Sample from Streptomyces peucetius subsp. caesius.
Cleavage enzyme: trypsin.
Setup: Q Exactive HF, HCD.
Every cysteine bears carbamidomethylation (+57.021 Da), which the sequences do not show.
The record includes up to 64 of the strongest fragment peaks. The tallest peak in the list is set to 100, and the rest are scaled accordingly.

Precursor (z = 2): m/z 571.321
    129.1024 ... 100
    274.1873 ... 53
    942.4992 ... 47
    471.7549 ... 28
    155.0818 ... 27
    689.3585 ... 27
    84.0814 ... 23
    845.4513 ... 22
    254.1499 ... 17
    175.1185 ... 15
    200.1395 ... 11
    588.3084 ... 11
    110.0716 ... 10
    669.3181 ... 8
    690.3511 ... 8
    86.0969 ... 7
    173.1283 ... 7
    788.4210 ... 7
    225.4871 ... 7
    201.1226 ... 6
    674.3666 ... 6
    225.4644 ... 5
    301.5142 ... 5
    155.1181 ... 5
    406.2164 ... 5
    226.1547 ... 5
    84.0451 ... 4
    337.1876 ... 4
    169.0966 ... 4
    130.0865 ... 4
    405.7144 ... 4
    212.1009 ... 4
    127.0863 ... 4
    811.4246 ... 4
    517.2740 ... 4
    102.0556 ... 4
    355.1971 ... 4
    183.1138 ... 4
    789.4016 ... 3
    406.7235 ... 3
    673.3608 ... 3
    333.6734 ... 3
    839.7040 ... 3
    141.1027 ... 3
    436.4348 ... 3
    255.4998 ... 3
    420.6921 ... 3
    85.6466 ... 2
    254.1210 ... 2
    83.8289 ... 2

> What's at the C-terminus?
Arginine, written R.

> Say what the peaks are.
84.0451: imm Q-NH3
84.0814: imm K-NH3
127.0863: int PG-CO
155.0818: int PG
173.1283: int VT-CO
175.1185: y1
183.1138: b2-NH3
200.1395: b2
201.1226: int VT
226.1547: int KP
254.1499: int PGV
274.1873: y2
337.1876: b4-NH3
355.1971: int PGVT
471.7549: y9++
517.2740: y4
588.3084: y5
689.3585: y6
788.4210: y7
845.4513: y8
942.4992: y9

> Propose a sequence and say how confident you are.
AKPGVTAQDVR (confidence 99%)

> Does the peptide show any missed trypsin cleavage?
None.

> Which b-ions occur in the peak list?
b2.